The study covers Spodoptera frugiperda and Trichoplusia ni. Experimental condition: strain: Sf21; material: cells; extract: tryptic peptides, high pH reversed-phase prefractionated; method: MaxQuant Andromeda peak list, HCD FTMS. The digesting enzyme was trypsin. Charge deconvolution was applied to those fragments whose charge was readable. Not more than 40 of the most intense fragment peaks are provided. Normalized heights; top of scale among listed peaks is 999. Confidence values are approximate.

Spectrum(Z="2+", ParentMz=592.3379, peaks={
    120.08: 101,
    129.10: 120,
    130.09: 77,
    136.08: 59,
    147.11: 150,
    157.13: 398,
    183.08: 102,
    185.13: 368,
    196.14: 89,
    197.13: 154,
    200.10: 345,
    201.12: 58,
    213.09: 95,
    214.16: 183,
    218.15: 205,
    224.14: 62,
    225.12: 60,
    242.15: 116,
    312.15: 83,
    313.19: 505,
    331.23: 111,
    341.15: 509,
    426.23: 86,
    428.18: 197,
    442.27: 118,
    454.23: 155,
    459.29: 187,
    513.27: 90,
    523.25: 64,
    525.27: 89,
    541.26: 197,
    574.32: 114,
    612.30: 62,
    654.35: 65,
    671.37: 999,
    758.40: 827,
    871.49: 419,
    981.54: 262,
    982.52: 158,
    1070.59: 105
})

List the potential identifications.
IAQLSPDQIAK [99%]

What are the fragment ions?
147.11  y1 +K
218.15  y2 +A
331.23  y3 +I
459.29  y4 +Q
574.32  y5 +D
671.37  y6 +P
758.40  y7 +S
871.49  y8 +L
1070.59  y10 +AQ
185.13  b2 +IA
313.19  b3 +Q
129.10  y1-18
130.09  y1-17
201.12  y2-17
442.27  y4-17
654.35  y6-17
981.54  y9-18
982.52  y9-17
157.13  a2
200.10  internal AQ
213.09  internal PD
214.16  internal QL-28
242.15  internal QL
341.15  internal PDQ
426.23  internal QLSP
428.18  internal SPDQ
454.23  internal PDQI
525.27  internal PDQIA

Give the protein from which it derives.
Vta1 (Vta1, A0A3S8NFU3, Spodoptera frugiperda), residues 274 to 284 (not unique: other genes encoding it, 2).